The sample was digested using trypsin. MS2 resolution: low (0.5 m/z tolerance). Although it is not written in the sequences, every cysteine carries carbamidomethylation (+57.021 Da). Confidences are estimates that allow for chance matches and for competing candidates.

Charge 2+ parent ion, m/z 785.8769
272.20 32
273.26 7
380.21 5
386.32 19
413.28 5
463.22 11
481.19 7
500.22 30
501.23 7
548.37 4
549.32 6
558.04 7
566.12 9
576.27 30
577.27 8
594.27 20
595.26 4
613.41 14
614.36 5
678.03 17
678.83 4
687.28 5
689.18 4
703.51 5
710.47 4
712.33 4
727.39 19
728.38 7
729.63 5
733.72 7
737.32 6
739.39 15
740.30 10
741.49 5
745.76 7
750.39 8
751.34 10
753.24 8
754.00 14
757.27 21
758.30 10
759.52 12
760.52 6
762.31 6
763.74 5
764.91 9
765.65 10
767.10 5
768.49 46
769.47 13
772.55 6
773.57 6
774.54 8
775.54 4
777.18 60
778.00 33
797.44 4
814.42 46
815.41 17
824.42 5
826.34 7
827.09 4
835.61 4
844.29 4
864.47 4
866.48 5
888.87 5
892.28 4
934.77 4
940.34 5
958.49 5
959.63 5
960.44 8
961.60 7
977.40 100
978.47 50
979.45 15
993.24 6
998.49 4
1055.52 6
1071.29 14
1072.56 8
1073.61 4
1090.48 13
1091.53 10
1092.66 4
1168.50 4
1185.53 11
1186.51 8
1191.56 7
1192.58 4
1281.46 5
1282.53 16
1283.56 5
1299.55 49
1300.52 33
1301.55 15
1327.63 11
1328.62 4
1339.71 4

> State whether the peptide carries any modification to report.
No, there is none to report.

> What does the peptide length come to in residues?
13 residues long.

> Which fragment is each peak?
{"272.20": "y2 +PR", "386.32": "y3 +N", "500.22": "y4 +N", "613.41": "y5 +L", "727.39": "y6 +N", "814.42": "y7 +S", "977.40": "y8 +Y", "1090.48": "y9 +I", "1191.56": "y10 +T", "678.03": "y11^2+ +Y", "380.21": "b3 +TDY", "481.19": "b4 +T", "594.27": "b5 +I", "757.27": "b6 +Y", "844.29": "b7 +S", "958.49": "b8 +N", "1071.29": "b9 +L", "1185.53": "b10 +N", "1299.55": "b11 +N", "797.44": "y7-NH3", "960.44": "y8-NH3", "1072.56": "y9-H2O", "463.22": "b4-H2O", "576.27": "b5-H2O", "739.39": "b6-H2O", "826.34": "b7-H2O", "940.34": "b8-H2O", "1168.50": "b10-NH3", "1281.46": "b11-H2O", "1282.53": "b11-NH3", "566.12": "a5", "777.18": "precursor-H2O^2+", "501.23": "y4 iso1", "577.27": "b5-H2O iso1", "614.36": "y5 iso1", "728.38": "y6 iso1", "758.30": "b6 iso1", "815.41": "y7 iso1", "978.47": "y8 iso1", "1091.53": "y9 iso1", "1186.51": "b10 iso1", "1192.58": "y10 iso1", "1283.56": "b11-NH3 iso1", "1300.52": "b11 iso1"}

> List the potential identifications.
TDYTIYSNLNNPR, 99%